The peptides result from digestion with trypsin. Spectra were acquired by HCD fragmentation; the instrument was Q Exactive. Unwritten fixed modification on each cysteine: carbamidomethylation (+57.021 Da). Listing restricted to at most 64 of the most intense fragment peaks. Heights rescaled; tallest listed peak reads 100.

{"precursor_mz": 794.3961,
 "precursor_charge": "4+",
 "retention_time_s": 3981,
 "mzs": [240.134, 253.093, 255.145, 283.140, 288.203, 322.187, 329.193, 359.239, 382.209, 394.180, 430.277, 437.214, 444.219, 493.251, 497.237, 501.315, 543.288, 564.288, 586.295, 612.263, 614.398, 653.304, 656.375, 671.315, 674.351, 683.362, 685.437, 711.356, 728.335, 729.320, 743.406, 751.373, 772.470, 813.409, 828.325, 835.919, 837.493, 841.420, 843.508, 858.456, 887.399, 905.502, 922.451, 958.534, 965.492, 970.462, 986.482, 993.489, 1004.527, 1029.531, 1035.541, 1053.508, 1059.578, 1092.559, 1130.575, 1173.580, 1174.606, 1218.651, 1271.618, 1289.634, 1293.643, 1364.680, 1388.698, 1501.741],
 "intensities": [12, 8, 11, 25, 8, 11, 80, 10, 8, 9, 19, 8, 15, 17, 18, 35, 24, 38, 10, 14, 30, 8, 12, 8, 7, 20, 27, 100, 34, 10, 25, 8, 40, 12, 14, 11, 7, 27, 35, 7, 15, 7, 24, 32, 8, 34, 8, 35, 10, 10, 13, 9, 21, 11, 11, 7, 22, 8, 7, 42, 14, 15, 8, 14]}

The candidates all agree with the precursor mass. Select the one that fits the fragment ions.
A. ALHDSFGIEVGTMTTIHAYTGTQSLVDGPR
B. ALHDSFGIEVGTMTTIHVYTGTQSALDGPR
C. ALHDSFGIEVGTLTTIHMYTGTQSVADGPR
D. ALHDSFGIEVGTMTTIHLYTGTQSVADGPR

Chosen: A (ALHDSFGIEVGTMTTIHAYTGTQSLVDGPR). The number of matched b and y ions is 18 for A, 13 for B, 10 for C and 14 for D.

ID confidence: 0.99
Identified fragments: 255.145 y2-NH3, 322.187 b3, 329.193 y3, 437.214 b4, 444.219 y4, 543.288 y5, 653.304 b6-H2O, 656.375 y6, 671.315 b6, 728.335 b7, 743.406 y7, 751.373 y14 2+, 841.420 b8, 970.462 b9, 1029.531 y10, 1053.508 y20 2+, 1130.575 y11, 1293.643 y12, 1364.680 y13, 1501.741 y14